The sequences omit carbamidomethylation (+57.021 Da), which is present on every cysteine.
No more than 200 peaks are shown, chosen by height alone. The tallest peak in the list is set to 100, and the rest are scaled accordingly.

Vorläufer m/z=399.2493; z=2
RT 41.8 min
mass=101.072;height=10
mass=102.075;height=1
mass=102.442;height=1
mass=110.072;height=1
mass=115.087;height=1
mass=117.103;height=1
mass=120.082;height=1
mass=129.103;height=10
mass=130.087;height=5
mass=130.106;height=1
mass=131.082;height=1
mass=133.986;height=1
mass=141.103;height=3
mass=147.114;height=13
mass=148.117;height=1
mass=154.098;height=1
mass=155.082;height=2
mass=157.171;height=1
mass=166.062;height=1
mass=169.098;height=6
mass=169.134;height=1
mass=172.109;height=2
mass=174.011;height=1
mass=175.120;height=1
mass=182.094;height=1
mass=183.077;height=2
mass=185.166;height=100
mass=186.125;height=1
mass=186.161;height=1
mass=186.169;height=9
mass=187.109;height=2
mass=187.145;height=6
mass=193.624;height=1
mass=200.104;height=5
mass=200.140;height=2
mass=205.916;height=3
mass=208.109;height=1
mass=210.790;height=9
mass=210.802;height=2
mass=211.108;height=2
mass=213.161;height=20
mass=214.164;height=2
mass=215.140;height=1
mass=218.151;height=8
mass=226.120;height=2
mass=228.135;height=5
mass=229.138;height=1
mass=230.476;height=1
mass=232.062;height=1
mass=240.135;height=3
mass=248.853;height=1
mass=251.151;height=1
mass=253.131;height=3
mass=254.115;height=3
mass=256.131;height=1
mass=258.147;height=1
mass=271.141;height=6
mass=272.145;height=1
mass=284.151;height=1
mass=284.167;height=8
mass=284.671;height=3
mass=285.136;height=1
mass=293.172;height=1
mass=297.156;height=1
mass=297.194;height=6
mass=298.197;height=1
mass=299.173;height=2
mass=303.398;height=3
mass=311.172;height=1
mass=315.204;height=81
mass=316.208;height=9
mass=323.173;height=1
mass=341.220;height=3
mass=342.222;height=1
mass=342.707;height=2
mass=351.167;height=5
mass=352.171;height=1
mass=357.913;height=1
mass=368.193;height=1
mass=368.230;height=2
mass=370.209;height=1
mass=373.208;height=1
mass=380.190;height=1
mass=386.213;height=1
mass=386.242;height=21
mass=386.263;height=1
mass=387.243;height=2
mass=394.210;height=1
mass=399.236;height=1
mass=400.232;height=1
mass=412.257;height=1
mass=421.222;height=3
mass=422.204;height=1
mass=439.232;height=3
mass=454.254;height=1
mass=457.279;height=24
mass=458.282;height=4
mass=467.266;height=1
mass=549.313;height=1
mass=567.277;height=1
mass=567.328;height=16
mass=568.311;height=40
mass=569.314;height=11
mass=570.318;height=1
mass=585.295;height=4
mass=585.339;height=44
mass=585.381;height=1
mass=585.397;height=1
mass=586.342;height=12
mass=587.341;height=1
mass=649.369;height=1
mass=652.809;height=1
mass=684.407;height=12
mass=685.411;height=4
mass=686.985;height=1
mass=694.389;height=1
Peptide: LVQAAPAK 0.99
Mods: none; Monoisotopic mass: 796.4807 Da; Mass error: +4.2 ppm; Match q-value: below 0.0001; Precursor neutral mass: 796.484 Da; Order not shown by the fragments: none
Annotated peaks: y1 (147.11), y2 (218.15), y3 (315.20), y4 (386.24), y4(2+) (193.62), y5 (457.28), y6 (585.34), y6(2+) (293.17), y7 (684.41), y7(2+) (342.71), b2 (213.16), b3 (341.22), b4 (412.26), y1-18 (129.10), y1-17 (130.09), y2-18 (200.14), y3-18 (297.19), y4-18 (368.23), y6-17 (568.31), a2 (185.17), int AP-28 (141.10), int AP (169.10), int QA-28 (172.11), int QA (200.10), int VQ (228.14), int AAP (240.14), int QAA (271.14), int VQA (299.17), int AAPA (311.17), int QAAP (368.19), int VQAA (370.21), imm(Q) (101.07), imm(Q) 13C (102.08), y1-18 13C (130.11), y1 13C (148.12), a2 13C (186.17), b2 13C (214.16), int VQ 13C (229.14), int QAA 13C (272.15), y3-18 13C (298.20), y3 13C (316.21), b3 13C (342.22), y4 13C (387.24), y5 13C (458.28), y6-17 13C (569.31), y6-17 13C2 (570.32), y6 13C (586.34), y6 13C2 (587.34), y7 13C (685.41)

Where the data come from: Sample organism: Drosophila melanogaster. Protease for the digest: trypsin. Spectra were acquired by HCD fragmentation.